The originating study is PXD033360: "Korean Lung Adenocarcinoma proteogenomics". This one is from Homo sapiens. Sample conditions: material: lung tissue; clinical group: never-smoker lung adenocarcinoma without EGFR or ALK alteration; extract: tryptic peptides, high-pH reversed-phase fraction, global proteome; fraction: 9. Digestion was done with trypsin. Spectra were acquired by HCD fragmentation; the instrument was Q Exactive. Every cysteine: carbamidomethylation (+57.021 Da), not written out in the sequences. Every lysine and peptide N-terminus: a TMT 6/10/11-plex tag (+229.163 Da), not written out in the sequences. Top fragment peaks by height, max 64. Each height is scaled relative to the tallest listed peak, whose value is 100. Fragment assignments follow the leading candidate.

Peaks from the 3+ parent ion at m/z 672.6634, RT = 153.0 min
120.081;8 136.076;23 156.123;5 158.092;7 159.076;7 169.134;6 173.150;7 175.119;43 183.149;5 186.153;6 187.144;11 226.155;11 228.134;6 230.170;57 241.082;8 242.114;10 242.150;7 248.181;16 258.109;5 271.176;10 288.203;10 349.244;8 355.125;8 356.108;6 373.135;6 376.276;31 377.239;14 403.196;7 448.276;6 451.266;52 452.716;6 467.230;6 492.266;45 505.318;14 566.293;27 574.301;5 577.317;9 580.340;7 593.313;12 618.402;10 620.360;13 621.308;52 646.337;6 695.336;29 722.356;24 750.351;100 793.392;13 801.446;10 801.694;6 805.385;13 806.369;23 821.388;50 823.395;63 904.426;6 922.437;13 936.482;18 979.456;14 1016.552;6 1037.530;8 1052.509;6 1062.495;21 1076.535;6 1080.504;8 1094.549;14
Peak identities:
y(1) +R 175.119
y(2) +L 288.203
y(3) +Y 451.266
y(4) +D 566.293
y(5) +E 695.336
y(6) +Q 823.395
y(7) +I 936.482
y(8) +T 1037.530
y(9) +G 1094.549
b(1) +F 377.239
b(2) +D 492.266
b(3) +E 621.308
b(4) +E 750.351
b(5) +A 821.388
b(6) +T 922.437
b(7) +G 979.456
b(8) +T 1080.504
y(1)-NH3 158.092
y(2)-NH3 271.176
y(6)-H2O 805.385
y(6)-NH3 806.369
y(6)-H2O^2 403.196
y(9)-H2O 1076.535
b(6)-H2O 904.426
b(8)-H2O 1062.495
a(1) 349.244
a(3) 593.313
a(4) 722.356
a(5) 793.392
a(8) 1052.509
int(TG) 159.076
int(IQ) 242.150
int(QE) 258.109
int(QED-H2O) 355.125
int(QED) 373.135
imm(F) 120.081
imm(Y) 136.076
intact tag 230.170
Call: FDEEATGTIQEDYLR, very strong, 99%
PTMs: only the fixed ones; Backbone bonds with an ion: 14 of 14; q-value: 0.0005; Residues the ladder does not order: none